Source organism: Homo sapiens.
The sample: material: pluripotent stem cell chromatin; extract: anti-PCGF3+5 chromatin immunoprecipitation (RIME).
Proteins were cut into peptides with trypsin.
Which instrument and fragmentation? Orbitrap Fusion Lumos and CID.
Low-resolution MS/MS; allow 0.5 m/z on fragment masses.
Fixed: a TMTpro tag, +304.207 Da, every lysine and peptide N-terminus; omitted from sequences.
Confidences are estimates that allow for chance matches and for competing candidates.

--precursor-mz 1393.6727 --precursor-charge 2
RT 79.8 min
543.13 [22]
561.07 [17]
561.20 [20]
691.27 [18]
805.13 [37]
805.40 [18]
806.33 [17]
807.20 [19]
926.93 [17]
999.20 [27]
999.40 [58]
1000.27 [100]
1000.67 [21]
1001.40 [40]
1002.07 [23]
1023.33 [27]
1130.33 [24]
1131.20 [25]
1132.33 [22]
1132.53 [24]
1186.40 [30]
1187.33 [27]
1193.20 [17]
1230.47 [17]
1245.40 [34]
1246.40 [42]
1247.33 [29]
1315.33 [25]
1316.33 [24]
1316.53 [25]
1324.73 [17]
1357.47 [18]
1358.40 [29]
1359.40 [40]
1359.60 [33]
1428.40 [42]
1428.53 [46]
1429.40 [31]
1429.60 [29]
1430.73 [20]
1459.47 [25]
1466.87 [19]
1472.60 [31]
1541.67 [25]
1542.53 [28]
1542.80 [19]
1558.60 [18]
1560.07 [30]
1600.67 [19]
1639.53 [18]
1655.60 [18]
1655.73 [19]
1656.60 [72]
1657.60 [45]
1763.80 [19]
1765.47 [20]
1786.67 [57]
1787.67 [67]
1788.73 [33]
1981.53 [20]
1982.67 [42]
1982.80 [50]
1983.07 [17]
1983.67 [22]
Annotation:
| m/z | ion |
|---|---|
| 1656.60 | b11+ |
| 999.40 | y8+ |
| 1428.53 | b9+ |
| 1657.60 | b11+ iso1 |
| 805.13 | b4+ |
| 1245.40 | y10+ |
| 1429.40 | b9+ iso1 |
| 1186.40 | b7+ |
| 1358.40 | y11+ |
| 1542.53 | b10+ iso1 |
| 1023.33 | b6+ |
| 1187.33 | b7+ iso1 |
| 1315.33 | b8+ |
| 1541.67 | b10+ |
| 1130.33 | y9+ |
| 1316.33 | b8+ iso1 |
| 543.13 | y4-H2O+ |
| 561.20 | y4+ |
| 1763.80 | y14+ |
| 1600.67 | y13+ |
| 691.27 | b3+ |
| 1639.53 | b11-NH3+ |
Sequence: EQ(deam)QNAFYEILN(deam)MPNLNEEQR
Probability: 30%
Also possible: EQQ(deam)NAFYEILN(deam)MPNLNEEQR (confidence 30%); EQQN(deam)AFYEILN(deam)MPNLNEEQR (confidence 15%); EQ(deam)QNAFYEILNMPNLN(deam)EEQR (confidence 5%); anything else (confidence 20%)
Positional isomers that this scan does not fully resolve.
From protein: Immunoglobulin G-binding protein A (spa, P38507)
Species: Staphylococcus aureus
Measured neutral mass: 2785.331 Da